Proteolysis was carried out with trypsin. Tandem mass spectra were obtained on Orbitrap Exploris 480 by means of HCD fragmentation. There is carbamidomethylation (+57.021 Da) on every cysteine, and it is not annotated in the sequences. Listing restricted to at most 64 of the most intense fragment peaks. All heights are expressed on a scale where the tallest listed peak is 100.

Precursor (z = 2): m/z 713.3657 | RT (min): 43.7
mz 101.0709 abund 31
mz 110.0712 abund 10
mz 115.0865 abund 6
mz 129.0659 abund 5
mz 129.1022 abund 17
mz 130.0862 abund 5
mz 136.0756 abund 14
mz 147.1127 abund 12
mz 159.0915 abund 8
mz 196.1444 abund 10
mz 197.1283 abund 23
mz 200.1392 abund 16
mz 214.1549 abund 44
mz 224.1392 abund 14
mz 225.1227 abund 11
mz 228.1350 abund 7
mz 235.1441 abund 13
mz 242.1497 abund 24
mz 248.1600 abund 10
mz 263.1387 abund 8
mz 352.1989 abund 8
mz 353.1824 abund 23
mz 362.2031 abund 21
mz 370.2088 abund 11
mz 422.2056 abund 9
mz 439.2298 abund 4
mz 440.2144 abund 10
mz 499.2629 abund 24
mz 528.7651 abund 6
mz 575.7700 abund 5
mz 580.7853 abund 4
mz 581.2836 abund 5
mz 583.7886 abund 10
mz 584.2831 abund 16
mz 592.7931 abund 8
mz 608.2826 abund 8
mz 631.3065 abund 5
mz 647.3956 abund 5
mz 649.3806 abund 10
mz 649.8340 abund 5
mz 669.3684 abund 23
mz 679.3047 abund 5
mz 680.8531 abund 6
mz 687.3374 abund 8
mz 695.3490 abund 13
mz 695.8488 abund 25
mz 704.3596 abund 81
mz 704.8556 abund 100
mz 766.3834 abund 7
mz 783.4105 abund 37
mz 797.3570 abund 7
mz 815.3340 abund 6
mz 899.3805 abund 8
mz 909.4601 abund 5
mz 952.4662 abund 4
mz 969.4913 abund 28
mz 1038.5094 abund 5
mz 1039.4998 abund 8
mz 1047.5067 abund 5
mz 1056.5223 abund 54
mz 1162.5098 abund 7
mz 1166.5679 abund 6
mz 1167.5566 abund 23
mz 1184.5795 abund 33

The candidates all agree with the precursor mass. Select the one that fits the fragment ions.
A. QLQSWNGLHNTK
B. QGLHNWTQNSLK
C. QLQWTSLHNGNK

Answer: A

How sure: 0.99
Fragment ions: a1 101.0709; H immonium 110.0712; y1-H2O 129.1022; y1-NH3 130.0862; y1 147.1127; W immonium 159.0915; a2 214.1549; b2-H2O 224.1392; b2-NH3 225.1227; b2 242.1497; y2 248.1600; b3-H2O 352.1989; b3-NH3 353.1824; y3 362.2031; b3 370.2088; b4-H2O 439.2298; b4-NH3 440.2144; y4 499.2629; y9++ 528.7651; b10-H2O++ 580.7853; b10-H2O++ isotope 581.2836; y10-H2O++ 583.7886; y10-NH3++ 584.2831; y10++ 592.7931; b11-H2O++ 631.3065; y6 669.3684; parent-H2O++ 704.3596; parent-NH3++ 704.8556; y7-NH3 766.3834; y7 783.4105; b7-NH3 797.3570; b8-H2O 909.4601; y8-NH3 952.4662; y8 969.4913; y9-H2O 1038.5094; y9-NH3 1039.4998; b9-NH3 1047.5067; y9 1056.5223; y10-H2O 1166.5679; y10-NH3 1167.5566; y10 1184.5795